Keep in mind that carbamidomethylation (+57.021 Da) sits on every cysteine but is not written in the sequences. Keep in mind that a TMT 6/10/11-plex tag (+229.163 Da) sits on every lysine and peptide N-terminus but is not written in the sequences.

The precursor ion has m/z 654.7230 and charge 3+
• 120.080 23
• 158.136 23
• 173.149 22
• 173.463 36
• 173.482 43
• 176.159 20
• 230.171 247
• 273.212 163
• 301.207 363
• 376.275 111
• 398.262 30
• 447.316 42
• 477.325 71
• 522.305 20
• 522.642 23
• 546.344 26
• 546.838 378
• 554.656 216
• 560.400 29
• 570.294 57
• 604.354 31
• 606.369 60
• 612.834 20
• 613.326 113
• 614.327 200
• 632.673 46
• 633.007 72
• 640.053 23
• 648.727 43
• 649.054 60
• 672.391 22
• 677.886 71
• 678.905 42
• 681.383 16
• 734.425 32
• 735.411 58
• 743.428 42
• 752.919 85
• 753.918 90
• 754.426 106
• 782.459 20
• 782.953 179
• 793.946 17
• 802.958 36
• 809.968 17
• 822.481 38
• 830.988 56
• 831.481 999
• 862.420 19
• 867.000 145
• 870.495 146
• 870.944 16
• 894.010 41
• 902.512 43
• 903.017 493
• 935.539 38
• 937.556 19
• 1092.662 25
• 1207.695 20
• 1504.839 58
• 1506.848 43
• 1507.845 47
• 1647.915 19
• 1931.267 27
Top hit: APPLFDKEETK
Assignment confidence: high, 99%
PTMs: only the fixed ones; Monoisotopic mass: 1961.1442 Da; Error: +1.5 ppm; Intensity explained: 62%; Bonds covered: 10 of 10; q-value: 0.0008
Ion assignments:
376.28 y1
477.33 y2
606.37 y3
735.41 y4
1092.66 y5
546.84 y5^2
1207.70 y6
604.35 y6^2
677.89 y7^2
734.43 y8^2
782.95 y9^2
522.31 y9^3
831.48 y10^2
554.66 y10^3
301.21 b1
398.26 b2
870.50 b6
678.91 b8^2
743.43 b9^2
793.95 b10^2
822.48 y10-H2O^2
273.21 a1
648.73 parent-H2O^3
649.05 parent-NH3^3
570.29 int PPLFD
120.08 imm. F
230.17 intact tag
522.64 y9^3 M+1

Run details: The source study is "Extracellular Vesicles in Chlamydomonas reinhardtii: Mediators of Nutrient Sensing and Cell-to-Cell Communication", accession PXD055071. The biological source of the sample is Chlamydomonas reinhardtii. Conditions of this sample: material: extracellular vesicles from culture medium. The peptides result from digestion with trypsin. Precursors were fragmented using HCD; instrument: Orbitrap Fusion.